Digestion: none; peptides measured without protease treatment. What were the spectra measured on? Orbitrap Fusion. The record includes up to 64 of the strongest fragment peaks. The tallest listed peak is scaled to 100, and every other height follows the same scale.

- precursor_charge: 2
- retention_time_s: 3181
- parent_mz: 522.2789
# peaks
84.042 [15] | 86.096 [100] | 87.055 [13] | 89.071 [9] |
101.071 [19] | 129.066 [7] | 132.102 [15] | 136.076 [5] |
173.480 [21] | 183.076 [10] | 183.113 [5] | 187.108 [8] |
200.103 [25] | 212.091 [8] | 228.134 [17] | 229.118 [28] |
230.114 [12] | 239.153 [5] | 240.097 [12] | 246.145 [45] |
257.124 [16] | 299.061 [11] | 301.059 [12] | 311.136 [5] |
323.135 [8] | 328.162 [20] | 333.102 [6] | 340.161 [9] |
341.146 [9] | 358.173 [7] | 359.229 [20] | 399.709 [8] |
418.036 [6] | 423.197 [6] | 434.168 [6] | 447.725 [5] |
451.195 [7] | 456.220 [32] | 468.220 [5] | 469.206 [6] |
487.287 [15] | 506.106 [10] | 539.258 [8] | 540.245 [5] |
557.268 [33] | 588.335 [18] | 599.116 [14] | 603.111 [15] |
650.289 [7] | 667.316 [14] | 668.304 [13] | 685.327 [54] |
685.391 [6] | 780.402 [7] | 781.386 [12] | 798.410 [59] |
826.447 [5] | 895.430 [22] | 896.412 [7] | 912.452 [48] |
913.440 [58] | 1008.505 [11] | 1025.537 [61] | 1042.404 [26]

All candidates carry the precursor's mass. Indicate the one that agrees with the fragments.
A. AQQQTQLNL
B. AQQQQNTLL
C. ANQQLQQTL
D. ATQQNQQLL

Result: A, AQQQTQLNL. The matched b and y ions number 12 for A, 6 for B, 2 for C and 2 for D.

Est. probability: 0.98
Explained peaks: immonium L/I at 86.096, immonium N at 87.055, immonium Q at 101.071, y_1 at 132.102, b_2-NH3 at 183.076, b_2 at 200.103, y_2-H2O at 228.134, y_2-NH3 at 229.118, QT internal at 230.114, y_2 at 246.145, QQ internal at 257.124, b_3-NH3 at 311.136, b_3 at 328.162, QQT-H2O internal at 340.161, QQT internal at 358.173, y_3 at 359.229, b_4 at 456.220, y_4 at 487.287, b_5-H2O at 539.258, b_5-NH3 at 540.245, b_5 at 557.268, y_5 at 588.335, b_6-H2O at 667.316, b_6-NH3 at 668.304, b_6 at 685.327, b_7-H2O at 780.402, b_7-NH3 at 781.386, b_7 at 798.410, y_7-H2O at 826.447, b_8-NH3 at 895.430, b_8 at 912.452